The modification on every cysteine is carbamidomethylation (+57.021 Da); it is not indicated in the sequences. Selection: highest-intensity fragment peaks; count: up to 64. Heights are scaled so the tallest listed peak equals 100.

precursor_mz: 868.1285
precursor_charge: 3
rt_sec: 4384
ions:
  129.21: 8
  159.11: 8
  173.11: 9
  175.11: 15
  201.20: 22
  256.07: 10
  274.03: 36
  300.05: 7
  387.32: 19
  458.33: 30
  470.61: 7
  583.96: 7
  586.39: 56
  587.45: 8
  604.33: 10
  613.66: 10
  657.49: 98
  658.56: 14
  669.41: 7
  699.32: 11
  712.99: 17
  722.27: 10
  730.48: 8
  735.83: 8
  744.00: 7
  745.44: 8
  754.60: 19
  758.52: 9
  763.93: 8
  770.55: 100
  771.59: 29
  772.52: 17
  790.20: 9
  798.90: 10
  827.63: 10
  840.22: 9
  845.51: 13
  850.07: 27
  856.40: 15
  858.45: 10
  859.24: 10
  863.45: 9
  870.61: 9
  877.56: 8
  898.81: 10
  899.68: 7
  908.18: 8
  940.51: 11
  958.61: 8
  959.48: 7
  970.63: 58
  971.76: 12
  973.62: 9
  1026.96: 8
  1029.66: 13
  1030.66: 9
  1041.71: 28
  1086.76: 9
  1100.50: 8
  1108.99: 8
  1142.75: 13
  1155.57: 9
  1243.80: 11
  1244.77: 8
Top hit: EVASKTNDIAGDGTTTATVLAQAIVR (50%) or EVASKTNDLAGDGTTTATVLAQAIVR (50%)
Measured neutral mass: 2601.364 Da
Peak identities for the first candidate:
y1	175.11
a2	201.20
y3	387.32
y4	458.33
y5	586.39
y5 13C	587.45
y6	657.49
y6 13C	658.56
b7	730.48
y7	770.55
y7 13C	771.59
b8	845.51
b18-H2O²⁺	858.45
y18-H2O²⁺	870.61
b19-H2O²⁺	908.18
b9-H2O	940.51
b9	958.61
y9	970.63
y9 13C	971.76
b20²⁺	973.62
b10	1029.66
b10 13C	1030.66
y10	1041.71
y11	1142.75
y12	1243.80
y12 13C	1244.77

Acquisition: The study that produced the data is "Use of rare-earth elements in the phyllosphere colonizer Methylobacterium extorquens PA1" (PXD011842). Source organism: Methylorubrum extorquens PA1. Conditions of this sample: strain: PA1; material: bacterial cells. Digested with trypsin. The mass spectrometer used was Orbitrap Fusion, with HCD as the fragmentation method. Fragment tolerance: 0.5 m/z.